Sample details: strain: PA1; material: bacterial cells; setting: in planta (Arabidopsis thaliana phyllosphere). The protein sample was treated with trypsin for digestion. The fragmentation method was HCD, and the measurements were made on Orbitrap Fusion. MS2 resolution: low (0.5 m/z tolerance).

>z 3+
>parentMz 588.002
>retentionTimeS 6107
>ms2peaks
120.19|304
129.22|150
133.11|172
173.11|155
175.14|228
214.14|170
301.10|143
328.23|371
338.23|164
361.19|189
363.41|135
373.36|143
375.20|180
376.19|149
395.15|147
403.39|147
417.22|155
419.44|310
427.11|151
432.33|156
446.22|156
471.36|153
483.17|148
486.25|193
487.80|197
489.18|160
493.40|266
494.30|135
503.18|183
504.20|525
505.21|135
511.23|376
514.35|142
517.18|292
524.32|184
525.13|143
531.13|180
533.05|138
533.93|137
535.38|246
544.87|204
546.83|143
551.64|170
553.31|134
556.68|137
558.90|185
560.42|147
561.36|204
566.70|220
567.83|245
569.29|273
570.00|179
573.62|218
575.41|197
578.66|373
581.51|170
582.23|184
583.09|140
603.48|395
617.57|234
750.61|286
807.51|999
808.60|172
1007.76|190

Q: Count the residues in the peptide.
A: 16 residues in total.

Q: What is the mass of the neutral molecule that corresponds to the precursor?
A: Evaluating 3 × (m/z − 1.00728) gives 1760.984 Da.

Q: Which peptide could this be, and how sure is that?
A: QILGVPFTVGFVEISR (confident)

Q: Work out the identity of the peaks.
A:
y7	807.51
y4 or y9 2+	504.20
y5	603.48
b5	511.23
F immonium	120.19
y6	750.61
b5-H2O	493.40
y1	175.14
y9	1007.76
precursor-H2O 3+	582.23
y3	375.20
y7 M+1	808.60
a2	214.14
b3-NH3	338.23

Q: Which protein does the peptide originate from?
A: Uncharacterized protein (BK022_13130, A0A1S1P6T1), residues 11 to 26.

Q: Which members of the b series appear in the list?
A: b5.